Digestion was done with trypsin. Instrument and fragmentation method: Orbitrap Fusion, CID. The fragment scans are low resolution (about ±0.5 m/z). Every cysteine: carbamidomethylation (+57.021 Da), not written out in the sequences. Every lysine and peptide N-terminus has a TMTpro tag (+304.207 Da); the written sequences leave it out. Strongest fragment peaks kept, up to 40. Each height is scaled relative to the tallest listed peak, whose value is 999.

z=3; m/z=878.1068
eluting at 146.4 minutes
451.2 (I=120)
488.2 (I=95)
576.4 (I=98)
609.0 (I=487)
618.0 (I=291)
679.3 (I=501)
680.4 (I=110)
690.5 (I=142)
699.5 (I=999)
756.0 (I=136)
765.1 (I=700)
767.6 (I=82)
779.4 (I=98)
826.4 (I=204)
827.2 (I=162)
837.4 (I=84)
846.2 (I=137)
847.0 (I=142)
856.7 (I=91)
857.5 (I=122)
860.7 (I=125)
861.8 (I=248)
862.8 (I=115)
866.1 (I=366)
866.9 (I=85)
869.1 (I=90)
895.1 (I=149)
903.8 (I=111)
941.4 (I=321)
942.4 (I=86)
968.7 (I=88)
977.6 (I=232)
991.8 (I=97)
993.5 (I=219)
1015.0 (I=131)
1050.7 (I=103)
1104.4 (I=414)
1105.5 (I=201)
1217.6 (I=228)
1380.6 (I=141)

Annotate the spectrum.
b10-H2O^2+ (699.5), b11^2+ (765.1), y5 (679.3), y9^2+ (609.0), y8 (1104.4), y7 (941.4), b9-H2O^2+ (618.0), b14^2+ (977.6), y9 (1217.6), b6 (993.5), y6 (826.4), y8 M+1 (1105.5), b13-H2O^2+ (895.1), y10 (1380.6), b11-H2O^2+ (756.0), b13^2+ (903.8), y5 M+1 (680.4), b8^2+ (576.4), b4 (779.4), y16^2+ (991.8), b14-H2O^2+ (968.7), y7 M+1 (942.4), b12-H2O^2+ (837.4)

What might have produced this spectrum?
#1 FQAQTLGTTYIYDFPEMFR	0.99

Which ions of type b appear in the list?
b4, b6, b8, b11, b13 and b14.

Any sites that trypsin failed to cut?
No, none.

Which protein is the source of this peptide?
Acetyl-CoA carboxylase 2 (ACACB, O00763), residues 1707 to 1725.